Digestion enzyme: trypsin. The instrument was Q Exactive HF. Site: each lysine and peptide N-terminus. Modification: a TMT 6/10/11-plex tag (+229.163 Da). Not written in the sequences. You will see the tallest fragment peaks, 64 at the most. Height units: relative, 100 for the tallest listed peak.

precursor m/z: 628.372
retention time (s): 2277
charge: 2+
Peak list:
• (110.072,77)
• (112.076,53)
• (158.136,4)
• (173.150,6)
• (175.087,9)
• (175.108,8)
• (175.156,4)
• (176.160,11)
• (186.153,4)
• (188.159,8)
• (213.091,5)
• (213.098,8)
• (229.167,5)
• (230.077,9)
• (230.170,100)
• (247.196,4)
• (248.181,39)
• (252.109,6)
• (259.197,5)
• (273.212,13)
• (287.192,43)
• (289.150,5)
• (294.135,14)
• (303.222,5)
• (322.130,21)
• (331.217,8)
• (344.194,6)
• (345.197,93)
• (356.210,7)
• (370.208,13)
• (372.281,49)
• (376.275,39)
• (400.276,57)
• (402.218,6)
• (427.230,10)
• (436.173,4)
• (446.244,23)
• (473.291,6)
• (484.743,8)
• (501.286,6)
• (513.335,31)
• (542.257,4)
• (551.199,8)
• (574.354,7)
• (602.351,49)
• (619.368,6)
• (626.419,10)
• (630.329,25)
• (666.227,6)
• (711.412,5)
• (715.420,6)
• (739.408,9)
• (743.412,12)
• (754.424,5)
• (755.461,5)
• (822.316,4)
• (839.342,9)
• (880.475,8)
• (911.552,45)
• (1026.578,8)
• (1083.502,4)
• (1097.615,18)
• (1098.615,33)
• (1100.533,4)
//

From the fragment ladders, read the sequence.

With m/z 628.372 and charge 2+, the precursor has a neutral mass of 1254.729 Da.

y series, reading in from the C-terminus, initial value water plus a proton (19.018):
y1 376.275: +357.257 = K(+229.16)
y2 513.335: +137.060 = H
y3 626.419: +113.084 = L/I
y4 755.461: +129.042 = E
y 911.552: +156.091 = a gap that could be R, or G + V
From the last y ion to the whole peptide (MH+): 344.18 = D with the terminal +229.16

b ions in order from the N-terminus, measured from a proton (1.007):
b1 345.197: +344.190 = D with the terminal +229.16
b2 402.218: +57.021 = G
b3 501.286: +99.068 = V
b4 630.329: +129.043 = E
b5 743.412: +113.083 = L/I
b6 880.475: +137.063 = H
Gap between the last b ion and the whole peptide (MH+, less water): 357.25 = K(+229.16)

DGVEIHK, calculated mass 1254.734 Da, is the peptide that was matched. Note that the steps do not separate L from I.

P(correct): 99%
Identified fragments: 110.07 is Imm-H | 230.17 is whole tag | 345.20 is b1+ | 376.28 is y1+ | 402.22 is b2+ | 473.29 is a3+ | 501.29 is b3+ | 513.34 is y2+ | 619.37 is p-H2O++ | 626.42 is y3+ | 630.33 is b4+ | 715.42 is a5+ | 743.41 is b5+ | 755.46 is y4+ | 880.48 is b6+ | 911.55 is y6+